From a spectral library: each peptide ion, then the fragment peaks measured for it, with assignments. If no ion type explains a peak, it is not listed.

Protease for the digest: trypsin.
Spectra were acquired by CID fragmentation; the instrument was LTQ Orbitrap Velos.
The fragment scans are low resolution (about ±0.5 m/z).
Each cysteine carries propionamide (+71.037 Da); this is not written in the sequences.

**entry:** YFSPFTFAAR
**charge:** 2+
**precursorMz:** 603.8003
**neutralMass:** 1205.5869
283.1 / 34% <a2+ or y5++>
311.1 / 30% <b2+>
398.2 / 29% <b3+>
405.2 / 7% <y7++>
439.8 / 91% <y8-H2O++>
448.8 / 44% <y8++>
464.3 / 4% <y4+>
565.4 / 9% <y5+>
594.8 / 59% <p-H2O++>
712.3 / 7% <y6+>
809.5 / 83% <y7+>
810.5 / 10% <y7+ 13C>
878.6 / 6% <y8-H2O+>
896.5 / 100% <y8+>
897.5 / 14% <y8+ 13C>
Confidence: very high

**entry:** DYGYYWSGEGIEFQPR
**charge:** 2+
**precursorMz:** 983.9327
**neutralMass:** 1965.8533
400.2 / 17% <y3+>
499.2 / 13% <b4+>
547.3 / 30% <y4+>
662.3 / 29% <b5+>
676.3 / 88% <y5+>
677.4 / 25% <y5+ 13C>
735.1 / 12% <y12++>
820.5 / 9% <a6+>
844.8 / 10% <y14++>
846.4 / 65% <y7+>
847.4 / 27% <y7+ 13C>
848.3 / 35% <b6+>
849.3 / 17% <b6+ 13C>
917.3 / 18% <b7-H2O+>
935.3 / 38% <b7+>
936.4 / 13% <b7+ 13C>
1032.5 / 66% <y9+>
1033.5 / 32% <y9+ 13C>
1103.5 / 11% <b9-H2O+>
1119.5 / 89% <y10+>
1120.6 / 51% <y10+ 13C>
1273.5 / 16% <b11-H2O+>
1287.6 / 9% <y11-H2O+>
1291.7 / 49% <b11+>
1292.5 / 23% <b11+ 13C>
1305.6 / 100% <y11+>
1306.6 / 54% <y11+ 13C>
1420.7 / 18% <b12+>
1421.6 / 13% <b12+ 13C>
1468.7 / 47% <y12+>
1469.8 / 34% <y12+ 13C>
1567.6 / 25% <b13+>
1568.6 / 18% <b13+ 13C>
1695.6 / 42% <b14+>
1696.7 / 45% <b14+ 13C>
Confidence: very high

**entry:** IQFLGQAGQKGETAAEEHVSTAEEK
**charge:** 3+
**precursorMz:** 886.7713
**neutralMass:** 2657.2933
389.2 / 11% <b3+>
664.4 / 22% <y6+>
763.4 / 17% <y7+>
794.7 / 9% <y15++>
806.7 / 81% <y23+++ or b16-H2O++>
900.5 / 15% <y8+>
948.7 / 19% <b18++>
951.1 / 31% <y18++>
986.7 / 32% <y19++>
998.2 / 35% <b19++>
1029.5 / 12% <y9+>
1041.8 / 16% <b20++>
1050.8 / 10% <y20++>
1079.3 / 85% <y21++>
1127.8 / 11% <b22++>
1135.9 / 41% <y22++>
1158.6 / 14% <y10+>
1183.3 / 11% <b23-H2O++>
1192.3 / 48% <b23++>
1209.3 / 100% <y23++>
1229.6 / 13% <y11+>
1230.8 / 9% <y11+ 13C>
1256.8 / 23% <b24++>
Confidence: very high

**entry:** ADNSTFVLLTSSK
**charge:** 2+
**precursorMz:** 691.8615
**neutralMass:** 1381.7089
321.2 / 25% <y3+>
422.2 / 53% <y4+>
489.3 / 18% <b5+>
535.3 / 61% <y5+>
618.4 / 19% <b6-H2O+>
648.4 / 50% <y6+>
649.3 / 22% <y6+ 13C>
718.4 / 20% <b7-NH3+>
735.4 / 19% <b7+>
747.5 / 74% <y7+>
748.5 / 21% <y7+ 13C>
848.4 / 27% <b8+>
894.5 / 100% <y8+>
895.6 / 36% <y8+ 13C>
944.6 / 29% <b9-NH3+>
961.5 / 38% <b9+>
995.7 / 48% <y9+>
Confidence: very high

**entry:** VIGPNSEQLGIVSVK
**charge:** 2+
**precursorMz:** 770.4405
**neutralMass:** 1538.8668
432.3 / 10% <y4+>
545.4 / 2% <y5+>
602.4 / 11% <y6+>
603.4 / 3% <y6+ 13C>
636.0 / 29% <y12++>
655.7 / 15% <y13-H2O++>
664.6 / 100% <y13++>
715.6 / 6% <y7+>
716.7 / 3% <y7+ 13C>
720.9 / 5% <y14++>
843.6 / 6% <y8+>
844.6 / 2% <y8+ 13C>
972.6 / 5% <y9+>
973.7 / 4% <y9+ 13C>
978.6 / 3% <b10-NH3+>
995.6 / 5% <b10+>
1059.7 / 5% <y10+>
1060.8 / 4% <y10+ 13C>
1091.7 / 2% <b11-NH3+>
1108.7 / 7% <b11+>
1207.9 / 4% <b12+>
1208.8 / 3% <b12+ 13C>
1327.8 / 10% <y13+>
1328.9 / 5% <y13+ 13C>
Confidence: very high